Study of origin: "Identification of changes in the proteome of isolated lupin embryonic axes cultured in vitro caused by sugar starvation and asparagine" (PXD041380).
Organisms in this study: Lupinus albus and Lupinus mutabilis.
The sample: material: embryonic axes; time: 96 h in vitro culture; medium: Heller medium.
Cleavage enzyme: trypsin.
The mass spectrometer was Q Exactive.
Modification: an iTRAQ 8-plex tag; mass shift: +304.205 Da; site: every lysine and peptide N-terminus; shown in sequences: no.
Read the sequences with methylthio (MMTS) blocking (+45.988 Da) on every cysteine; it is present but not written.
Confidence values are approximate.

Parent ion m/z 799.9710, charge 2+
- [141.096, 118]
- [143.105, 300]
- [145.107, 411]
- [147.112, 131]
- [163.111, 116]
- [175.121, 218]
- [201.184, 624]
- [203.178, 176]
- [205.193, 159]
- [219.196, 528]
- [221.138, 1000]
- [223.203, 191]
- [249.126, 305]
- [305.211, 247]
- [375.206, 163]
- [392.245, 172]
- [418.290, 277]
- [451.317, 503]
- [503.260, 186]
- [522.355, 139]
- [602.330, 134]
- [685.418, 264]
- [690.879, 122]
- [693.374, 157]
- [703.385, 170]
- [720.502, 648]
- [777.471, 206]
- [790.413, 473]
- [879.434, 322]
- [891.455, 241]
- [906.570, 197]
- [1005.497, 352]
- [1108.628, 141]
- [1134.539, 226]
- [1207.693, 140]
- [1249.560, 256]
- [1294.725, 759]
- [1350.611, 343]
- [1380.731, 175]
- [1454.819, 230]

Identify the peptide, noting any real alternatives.
SVSDADIRK
Posterior probability: 99%

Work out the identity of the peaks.
451.317 -> y1, 720.502 -> y3, 906.570 -> y5, 1108.628 -> y7, 1207.693 -> y8, 392.245 -> b1, 693.374 -> b4, 879.434 -> b6, 305.211 -> intact tag

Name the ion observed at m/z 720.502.
At m/z 720.502 the ion is y3, which denotes the last 3 residues (IRK), charge 1+.